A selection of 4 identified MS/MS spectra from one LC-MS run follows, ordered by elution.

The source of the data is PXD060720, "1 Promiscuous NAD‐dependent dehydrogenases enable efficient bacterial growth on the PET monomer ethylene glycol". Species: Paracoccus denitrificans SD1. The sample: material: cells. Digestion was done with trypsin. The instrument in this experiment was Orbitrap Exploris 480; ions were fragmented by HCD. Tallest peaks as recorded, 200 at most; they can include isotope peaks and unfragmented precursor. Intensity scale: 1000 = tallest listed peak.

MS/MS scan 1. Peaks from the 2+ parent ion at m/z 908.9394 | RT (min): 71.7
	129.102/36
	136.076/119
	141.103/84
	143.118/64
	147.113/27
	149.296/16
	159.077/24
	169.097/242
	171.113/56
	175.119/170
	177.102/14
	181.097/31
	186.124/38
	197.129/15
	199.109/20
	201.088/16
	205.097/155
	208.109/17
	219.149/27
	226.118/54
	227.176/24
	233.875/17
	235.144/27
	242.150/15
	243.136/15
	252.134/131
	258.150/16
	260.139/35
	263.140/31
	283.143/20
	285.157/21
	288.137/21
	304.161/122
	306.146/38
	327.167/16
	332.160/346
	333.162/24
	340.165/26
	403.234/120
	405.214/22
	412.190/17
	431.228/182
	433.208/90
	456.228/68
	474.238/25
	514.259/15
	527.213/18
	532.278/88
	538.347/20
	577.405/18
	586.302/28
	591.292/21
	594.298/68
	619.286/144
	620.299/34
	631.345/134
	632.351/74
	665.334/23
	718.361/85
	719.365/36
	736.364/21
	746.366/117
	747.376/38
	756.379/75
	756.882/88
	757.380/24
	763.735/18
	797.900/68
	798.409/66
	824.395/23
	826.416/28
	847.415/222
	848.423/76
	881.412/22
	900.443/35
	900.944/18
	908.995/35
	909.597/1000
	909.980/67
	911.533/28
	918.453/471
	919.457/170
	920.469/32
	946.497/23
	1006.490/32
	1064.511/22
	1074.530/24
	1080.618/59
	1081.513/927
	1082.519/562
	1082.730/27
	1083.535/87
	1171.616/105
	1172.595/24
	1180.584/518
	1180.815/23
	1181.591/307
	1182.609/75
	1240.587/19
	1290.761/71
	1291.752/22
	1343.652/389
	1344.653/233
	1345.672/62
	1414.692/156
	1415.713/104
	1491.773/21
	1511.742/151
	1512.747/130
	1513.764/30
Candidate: FGTPAYVYATDVVEER (almost certain)
Elemental formula: C83H121N19O27
Calculated mass: 1815.8679 Da
Organism: Paracoccus denitrificans
Neutral mass: 1815.864 Da
Order taken from the database: F1-G2
Annotated peaks: y9 = 1081.513; y9 iso1 = 1082.519; y10 = 1180.584; y8 = 918.453; y11 = 1343.652; int. PAY = 332.160; y10 iso1 = 1181.591; int. PA = 169.097; y11 iso1 = 1344.653; y7 = 847.415; int. PAYV = 431.228; y8 iso1 = 919.457; y1 = 175.119; y12 = 1414.692; b2 = 205.097; y13 = 1511.742; b6-H2O = 619.286; y5 = 631.345; y13 iso1 = 1512.747; y2 = 304.161; Imm-Y = 136.076; y6 = 746.366; y3 = 433.208; y13++ iso1 = 756.882; y4 = 532.278; b7-H2O = 718.361; int. PA-CO = 141.103; y7 iso1 = 848.423; y13++ = 756.379; y5 iso1 = 632.351; b5-H2O = 456.228; y14-H2O++ = 797.900; y14-H2O++ iso1 = 798.409; int. TP-CO = 171.113; b3 = 306.146; y6 iso1 = 747.376; b7-H2O iso1 = 719.365; p-NH3++ = 900.443; int. TP-H2O = 181.097; int. YV = 263.140; y13 iso2 = 1513.764; y15-H2O++ = 826.416; int. YV-CO = 235.144; b5 = 474.238; int. GT = 159.077; int. PAY iso1 = 333.162; y13++ iso2 = 757.380; int. PAYVYA = 665.334; y9-NH3 = 1064.511; b8-H2O = 881.412; b7 = 736.364; b3-H2O = 288.137; int. TP = 199.109; p-NH3++ iso1 = 900.944; int. GTPA = 327.167; y4-H2O = 514.259; a2 = 177.102

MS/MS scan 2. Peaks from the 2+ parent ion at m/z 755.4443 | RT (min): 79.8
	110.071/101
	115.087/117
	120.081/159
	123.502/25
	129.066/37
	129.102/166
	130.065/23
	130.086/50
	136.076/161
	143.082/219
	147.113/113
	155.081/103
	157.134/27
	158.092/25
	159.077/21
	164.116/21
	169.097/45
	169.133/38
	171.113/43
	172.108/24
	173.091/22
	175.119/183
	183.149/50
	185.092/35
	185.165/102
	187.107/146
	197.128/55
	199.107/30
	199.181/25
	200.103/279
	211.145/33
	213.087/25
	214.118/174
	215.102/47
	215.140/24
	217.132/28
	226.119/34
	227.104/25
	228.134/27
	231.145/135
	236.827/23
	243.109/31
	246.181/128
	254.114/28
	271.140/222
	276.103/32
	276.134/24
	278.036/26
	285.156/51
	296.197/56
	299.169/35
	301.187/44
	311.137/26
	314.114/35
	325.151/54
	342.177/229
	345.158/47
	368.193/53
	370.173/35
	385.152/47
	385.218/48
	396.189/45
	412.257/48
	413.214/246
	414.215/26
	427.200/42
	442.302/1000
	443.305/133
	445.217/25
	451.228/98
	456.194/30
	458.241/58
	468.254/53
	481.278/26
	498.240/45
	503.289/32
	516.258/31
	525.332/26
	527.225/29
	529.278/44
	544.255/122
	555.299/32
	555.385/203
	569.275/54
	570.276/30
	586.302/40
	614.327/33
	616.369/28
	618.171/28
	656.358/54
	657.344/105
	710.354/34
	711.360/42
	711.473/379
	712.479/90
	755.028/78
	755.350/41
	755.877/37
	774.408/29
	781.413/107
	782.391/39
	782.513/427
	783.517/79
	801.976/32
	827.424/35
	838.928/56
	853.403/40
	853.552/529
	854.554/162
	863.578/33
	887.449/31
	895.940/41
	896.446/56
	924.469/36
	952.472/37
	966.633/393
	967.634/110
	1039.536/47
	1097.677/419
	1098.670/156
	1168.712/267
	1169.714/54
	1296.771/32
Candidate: AAAQAMLAAGVLPVVK (almost certain)
Elemental formula: C68H120N18O18S
Calculated mass: 1508.8749 Da
Organism: Paracoccus denitrificans
Neutral mass: 1508.874 Da
Order taken from the database: G10-V11, P13-V14
Annotated peaks: y4 = 442.302; y9 = 853.552; y8 = 782.513; y11 = 1097.677; y10 = 966.633; y7 = 711.473; int. AQ = 200.103; y12 = 1168.712; b5 = 413.214; b4 = 342.177; int. AAQ = 271.140; b2 = 143.082; y5 = 555.385; b3 = 214.118; y1-H2O = 129.102; y9 iso1 = 854.554; y4 iso1 = 443.305; y2 = 246.181; b6 = 544.255; a2 = 115.087; y1 = 147.113; y10 iso1 = 967.634; b7 = 657.344; y7 iso1 = 712.479; y8 iso1 = 783.517; int. PVV = 296.197; int. PV = 197.128; y12 iso1 = 1169.714; b4-NH3 = 325.151; y1-NH3 = 130.086; int. LP-CO = 183.149; a5 = 385.218; b5-NH3 = 396.189; b9-NH3 = 782.391; int. PV-CO = 169.133; int. AG = 129.066; int. AAGV = 299.169; int. LP = 211.145; y13 = 1296.771; a6 = 516.258; b6-NH3 = 527.225; int. AGV = 228.134; b5 iso1 = 414.215; int. AQ-CO = 172.108

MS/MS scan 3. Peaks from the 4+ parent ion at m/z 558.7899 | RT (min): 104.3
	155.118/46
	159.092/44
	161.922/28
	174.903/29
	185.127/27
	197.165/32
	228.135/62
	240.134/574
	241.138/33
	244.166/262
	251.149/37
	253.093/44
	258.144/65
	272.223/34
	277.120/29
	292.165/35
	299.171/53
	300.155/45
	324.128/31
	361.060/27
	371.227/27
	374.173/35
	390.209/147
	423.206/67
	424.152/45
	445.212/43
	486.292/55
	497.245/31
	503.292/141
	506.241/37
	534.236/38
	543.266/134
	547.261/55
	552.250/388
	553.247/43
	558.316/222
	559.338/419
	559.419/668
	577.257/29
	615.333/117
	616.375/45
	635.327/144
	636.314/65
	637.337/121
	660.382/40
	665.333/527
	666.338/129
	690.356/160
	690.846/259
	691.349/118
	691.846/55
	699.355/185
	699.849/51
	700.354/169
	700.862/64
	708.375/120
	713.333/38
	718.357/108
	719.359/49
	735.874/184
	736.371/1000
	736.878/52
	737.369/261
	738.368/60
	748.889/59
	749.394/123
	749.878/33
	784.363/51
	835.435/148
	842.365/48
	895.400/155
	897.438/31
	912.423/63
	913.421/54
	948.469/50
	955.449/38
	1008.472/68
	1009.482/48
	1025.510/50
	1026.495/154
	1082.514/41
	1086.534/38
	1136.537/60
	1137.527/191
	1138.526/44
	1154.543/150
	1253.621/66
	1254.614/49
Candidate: KYMELAVQALHDAFELEKP (almost certain)
Elemental formula: C102H158N24O30S
Calculated mass: 2231.1296 Da
Organism: Paracoccus denitrificans
Neutral mass: 2231.130 Da
Order taken from the database: K1-Y2, A9-L10, D12-A13, L16-E17, K18-P19
Annotated peaks: b6 = 736.371; int. EK-H2O = 240.134; b5 = 665.333; b4 = 552.250; y2 = 244.166; b6 iso1 = 737.369; y12-NH3++ = 690.846; y12++ = 699.355; b13++ = 735.874; y12-H2O++ = 690.356; b7 = 835.435; y11++ = 635.327; y9++ = 543.266; b5 iso1 = 666.338; a5 = 637.337; a6 = 708.375; y12-NH3++ iso1 = 691.349; y5 = 615.333; b6-H2O = 718.357; b3 = 423.206; int. EK = 258.144; int. VQ = 228.135; b6 iso2 = 738.368; y13++ = 748.889; y12-NH3++ iso2 = 691.846; y4 = 486.292; int. AVQ = 299.171; y8 = 948.469; b6-H2O iso1 = 719.359; int. YME = 424.152; int. HD = 253.093; int. MELA = 445.212; b4-H2O = 534.236; int. LH = 251.149; b2 = 292.165; int. MEL = 374.173; int. EK-H2O iso1 = 241.138; int. HDA = 324.128; int. FE = 277.120; int. LA = 185.127; int. LEK = 371.227

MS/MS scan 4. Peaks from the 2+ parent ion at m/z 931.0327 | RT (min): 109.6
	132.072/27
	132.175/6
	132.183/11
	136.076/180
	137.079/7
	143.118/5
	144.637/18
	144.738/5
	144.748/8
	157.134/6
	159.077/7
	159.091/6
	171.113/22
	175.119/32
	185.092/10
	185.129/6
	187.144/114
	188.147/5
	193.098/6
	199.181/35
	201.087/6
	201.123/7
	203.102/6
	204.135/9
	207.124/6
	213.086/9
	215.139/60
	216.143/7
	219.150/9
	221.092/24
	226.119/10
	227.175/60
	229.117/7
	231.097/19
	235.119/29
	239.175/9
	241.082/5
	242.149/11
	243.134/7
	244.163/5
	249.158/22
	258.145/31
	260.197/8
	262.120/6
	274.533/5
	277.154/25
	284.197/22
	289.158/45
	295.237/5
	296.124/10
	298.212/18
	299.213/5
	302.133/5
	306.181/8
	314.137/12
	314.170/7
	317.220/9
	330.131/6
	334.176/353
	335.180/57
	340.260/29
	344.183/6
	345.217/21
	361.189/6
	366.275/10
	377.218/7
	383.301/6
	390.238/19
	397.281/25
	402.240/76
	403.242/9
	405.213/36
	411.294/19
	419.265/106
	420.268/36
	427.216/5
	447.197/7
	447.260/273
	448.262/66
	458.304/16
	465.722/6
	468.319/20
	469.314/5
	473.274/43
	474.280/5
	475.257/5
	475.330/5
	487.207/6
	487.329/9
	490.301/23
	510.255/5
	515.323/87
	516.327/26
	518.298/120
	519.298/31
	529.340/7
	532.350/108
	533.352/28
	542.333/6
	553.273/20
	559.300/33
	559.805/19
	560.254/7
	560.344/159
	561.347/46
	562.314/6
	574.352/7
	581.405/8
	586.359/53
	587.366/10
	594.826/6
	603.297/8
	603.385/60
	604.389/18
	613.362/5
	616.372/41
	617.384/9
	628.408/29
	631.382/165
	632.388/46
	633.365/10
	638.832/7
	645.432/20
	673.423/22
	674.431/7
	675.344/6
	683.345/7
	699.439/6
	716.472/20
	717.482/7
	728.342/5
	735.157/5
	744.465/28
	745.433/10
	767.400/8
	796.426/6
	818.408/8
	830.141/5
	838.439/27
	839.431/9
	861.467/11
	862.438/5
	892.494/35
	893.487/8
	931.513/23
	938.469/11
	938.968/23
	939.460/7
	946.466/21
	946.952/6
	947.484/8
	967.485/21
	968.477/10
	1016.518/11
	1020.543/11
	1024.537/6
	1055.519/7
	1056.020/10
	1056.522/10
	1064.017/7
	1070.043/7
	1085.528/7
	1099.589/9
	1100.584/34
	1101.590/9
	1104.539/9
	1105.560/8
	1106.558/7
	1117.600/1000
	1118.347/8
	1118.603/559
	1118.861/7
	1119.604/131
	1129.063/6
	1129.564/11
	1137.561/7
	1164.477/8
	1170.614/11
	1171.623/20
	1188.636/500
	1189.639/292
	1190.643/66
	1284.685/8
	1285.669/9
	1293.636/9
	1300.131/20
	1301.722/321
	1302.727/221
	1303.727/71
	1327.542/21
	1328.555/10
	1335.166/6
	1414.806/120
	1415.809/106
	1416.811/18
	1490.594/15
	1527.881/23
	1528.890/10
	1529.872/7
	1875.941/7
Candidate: IGYLLLAPQFETLLNR (almost certain)
Elemental formula: C88H141N21O23
Calculated mass: 1860.0509 Da
Organism: Paracoccus denitrificans
Neutral mass: 1860.051 Da
Order taken from the database: I1-G2, F10-E11
Annotated peaks: y9 = 1117.600; y9 iso1 = 1118.603; y10 = 1188.636; b3 = 334.176; y11 = 1301.722; y10 iso1 = 1189.639; b4 = 447.260; y11 iso1 = 1302.727; Imm-Y = 136.076; b5 = 560.344; y9 iso2 = 1119.604; y12 = 1414.806; int. TL-CO = 187.144; a5 = 532.350; y12 iso1 = 1415.809; a4 = 419.265; y4 = 515.323; y3 = 402.240; y11 iso2 = 1303.727; b4 iso1 = 448.262; y10 iso2 = 1190.643; int. LL = 227.175; int. TL = 215.139; b3 iso1 = 335.180; b5 iso1 = 561.347; y2 = 289.158; y5 = 616.372; a4 iso1 = 420.268; int. LL-CO = 199.181; y7 = 892.494; y9-NH3 = 1100.584; y9++ = 559.300; y1 = 175.119; int. LLL = 340.260; b7 = 744.465; a5 iso1 = 533.352; y4 iso1 = 516.327; int. YL = 277.154; int. GY = 221.092; y13 = 1527.881; b6 = 673.423; b2 = 171.113; int. YL-CO = 249.158; a6 = 645.432; a7 = 716.472; y10-NH3 = 1171.623; y9++ iso1 = 559.805; int. ET = 231.097; int. YLL = 390.238; int. LLLA = 411.294; int. LLA = 298.212; y12 iso2 = 1416.811; y10-H2O = 1170.614; y8 = 1020.543; int. PQ = 226.119; y13 iso1 = 1528.890; y9-NH3 iso1 = 1101.590; y3 iso1 = 403.242; y9-H2O = 1099.589; int. ET-H2O = 213.086; a3 = 306.181; y11-NH3 = 1284.685; b6 iso1 = 674.431; Imm-Y iso1 = 137.079; int. TL iso1 = 216.143; int. ETL = 344.183; int. GY-CO = 193.098; y10++ = 594.826; int. LA = 185.129; int. LA-CO = 157.134; int. ET-CO = 203.102; b5-H2O = 542.333; int. TL-CO iso1 = 188.147; int. LLA iso1 = 299.213; a2 = 143.118